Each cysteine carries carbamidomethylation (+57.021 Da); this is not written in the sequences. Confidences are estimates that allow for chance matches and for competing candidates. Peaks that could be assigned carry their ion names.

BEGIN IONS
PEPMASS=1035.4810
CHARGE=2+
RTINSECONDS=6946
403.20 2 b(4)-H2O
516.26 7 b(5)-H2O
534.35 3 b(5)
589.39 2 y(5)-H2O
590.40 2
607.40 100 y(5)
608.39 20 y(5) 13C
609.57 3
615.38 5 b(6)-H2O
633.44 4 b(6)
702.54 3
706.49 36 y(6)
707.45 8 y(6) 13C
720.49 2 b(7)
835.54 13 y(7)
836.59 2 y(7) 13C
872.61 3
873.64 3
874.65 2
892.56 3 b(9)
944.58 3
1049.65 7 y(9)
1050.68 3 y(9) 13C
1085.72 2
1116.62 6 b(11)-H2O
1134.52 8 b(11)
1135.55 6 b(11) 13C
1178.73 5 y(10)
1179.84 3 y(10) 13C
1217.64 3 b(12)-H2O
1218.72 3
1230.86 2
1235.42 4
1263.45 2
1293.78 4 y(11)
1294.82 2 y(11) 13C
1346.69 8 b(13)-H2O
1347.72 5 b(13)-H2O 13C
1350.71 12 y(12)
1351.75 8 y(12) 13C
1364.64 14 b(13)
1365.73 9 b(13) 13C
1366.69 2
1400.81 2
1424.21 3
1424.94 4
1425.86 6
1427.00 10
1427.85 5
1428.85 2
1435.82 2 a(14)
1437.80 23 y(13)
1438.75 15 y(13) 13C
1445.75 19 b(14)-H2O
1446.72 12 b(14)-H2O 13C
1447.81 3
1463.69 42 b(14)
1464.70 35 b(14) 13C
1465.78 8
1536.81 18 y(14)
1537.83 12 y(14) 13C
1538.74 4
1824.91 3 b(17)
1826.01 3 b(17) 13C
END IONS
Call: DGM(ox)TIVSGDEITEVPTYAR - 0.90
Theoretical neutral mass: 2068.9623 Da; Precursor mass error: -7.2 ppm; Explained intensity: 86%; Bonds covered: 11 of 18; Source protein: D-glycero-beta-D-manno-heptose-7-phosphate kinase (B9G79_14855, A0A1Z3NBA1); Protein positions: 262-280; Species: Bdellovibrio bacteriovorus; Order taken from the database: D1-I5, P15-Y17, A18-R19

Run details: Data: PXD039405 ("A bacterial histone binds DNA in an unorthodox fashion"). The sample: organism: Bdellovibrio bacteriovorus; material: cells; extract: sucrose gradient top fraction (soluble cytosolic proteins); method: LTQ Orbitrap Velos, CID, 120 min stepped gradient. Digest: trypsin. MS/MS fragmentation: CID. Fragment masses are of low resolution, good to about 0.5 m/z.